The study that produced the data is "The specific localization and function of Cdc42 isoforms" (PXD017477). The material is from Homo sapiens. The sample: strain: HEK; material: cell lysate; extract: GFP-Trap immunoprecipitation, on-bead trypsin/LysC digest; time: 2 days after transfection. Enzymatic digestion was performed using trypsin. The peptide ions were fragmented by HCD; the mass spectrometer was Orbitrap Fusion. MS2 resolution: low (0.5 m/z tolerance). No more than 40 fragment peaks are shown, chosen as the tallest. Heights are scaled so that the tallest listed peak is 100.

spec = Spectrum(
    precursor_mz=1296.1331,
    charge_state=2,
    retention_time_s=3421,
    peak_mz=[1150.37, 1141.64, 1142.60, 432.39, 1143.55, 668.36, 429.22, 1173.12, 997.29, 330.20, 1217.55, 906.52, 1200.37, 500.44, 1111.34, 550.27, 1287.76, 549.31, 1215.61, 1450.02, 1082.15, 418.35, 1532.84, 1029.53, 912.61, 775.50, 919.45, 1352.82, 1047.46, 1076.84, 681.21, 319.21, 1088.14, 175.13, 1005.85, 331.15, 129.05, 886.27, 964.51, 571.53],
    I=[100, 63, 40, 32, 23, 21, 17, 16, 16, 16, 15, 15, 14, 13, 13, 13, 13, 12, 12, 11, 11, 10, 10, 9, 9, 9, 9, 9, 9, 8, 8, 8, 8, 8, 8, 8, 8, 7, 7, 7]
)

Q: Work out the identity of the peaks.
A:
| m/z | ion |
|---|---|
| 319.21 | y3 |
| 418.35 | y4 |
| 668.36 | y6 |
| 1047.46 | y9 |
| 1532.84 | y13 |
| 1082.15 | y18(2+) |
| 330.20 | b3 |
| 429.22 | b4 |
| 500.44 | b5 |
| 775.50 | b7 |
| 912.61 | b8 |
| 1005.85 | b17(2+) |
| 129.05 | y1-H2O |
| 1029.53 | y9-H2O |

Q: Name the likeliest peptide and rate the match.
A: SNQVAFQHFQELDEHISYVATK - secure, 99%